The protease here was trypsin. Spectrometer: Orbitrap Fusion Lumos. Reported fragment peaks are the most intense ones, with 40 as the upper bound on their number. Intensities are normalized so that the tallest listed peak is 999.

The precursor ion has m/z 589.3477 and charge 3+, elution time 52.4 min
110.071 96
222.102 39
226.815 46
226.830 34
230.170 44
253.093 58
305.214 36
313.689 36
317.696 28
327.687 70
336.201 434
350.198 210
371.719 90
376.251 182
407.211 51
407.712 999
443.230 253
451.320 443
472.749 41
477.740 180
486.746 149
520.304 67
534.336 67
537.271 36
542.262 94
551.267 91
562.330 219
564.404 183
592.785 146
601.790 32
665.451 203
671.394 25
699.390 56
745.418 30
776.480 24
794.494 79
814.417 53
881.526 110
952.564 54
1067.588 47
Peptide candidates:
* [+304.2071]-TNPQLGVATEK[+304.2071] | 90%
PTMs: a TMTpro tag on the N-terminus and a TMTpro tag on K11
Chemical formula: C65[13C]14H134N16[15N]4O24
Calculated mass: 1765.0231 Da
Precursor error: -1.0 ppm
Matched intensity: 11%
Measured neutral mass: 1765.021 Da
Explained peaks:
intact tag	305.21
y1	451.32
b2	520.30
b4	745.42
Likely co-fragmented peptide: [+304.2071]-AWHDASETIK[+304.2071] [z=3] - b2 562.33, y2 564.40, y3 665.45, b3 699.39, y4 794.49, b4 814.42, y5 881.53, y6 952.56, y7 1067.59